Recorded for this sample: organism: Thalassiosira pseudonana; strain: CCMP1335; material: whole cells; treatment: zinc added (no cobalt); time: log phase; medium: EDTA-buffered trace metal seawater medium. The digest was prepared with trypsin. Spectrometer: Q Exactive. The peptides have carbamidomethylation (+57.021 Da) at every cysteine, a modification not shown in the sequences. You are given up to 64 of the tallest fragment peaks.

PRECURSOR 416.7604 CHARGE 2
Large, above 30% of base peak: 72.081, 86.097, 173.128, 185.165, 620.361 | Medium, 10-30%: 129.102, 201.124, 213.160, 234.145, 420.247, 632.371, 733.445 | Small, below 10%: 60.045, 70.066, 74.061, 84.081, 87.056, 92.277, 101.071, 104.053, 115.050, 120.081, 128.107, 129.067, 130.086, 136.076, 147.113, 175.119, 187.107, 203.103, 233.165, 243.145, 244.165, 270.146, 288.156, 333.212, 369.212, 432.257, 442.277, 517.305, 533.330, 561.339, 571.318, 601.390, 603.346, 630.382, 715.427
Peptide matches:
  VLSISVSK: high, 99%
Formula: C37H69N9O12
Share of listed intensity explained: 83%
Cleavages seen: 7 of 7
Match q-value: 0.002
Peak annotations: 60.045: S immonium; 72.081: V immonium; 84.081: K-NH3 immonium; 86.097: L/I immonium; 129.102: y1-H2O; 130.086: y1-NH3; 147.113: y1; 173.128: internal LS-CO; 185.165: a2; 187.107: internal SV; 201.124: internal LS; 213.160: b2; 234.145: y2; 270.146: internal SIS-H2O; 288.156: internal SIS; 333.212: y3; 420.247: y4; 533.330: y5; 620.361: y6; 733.445: y7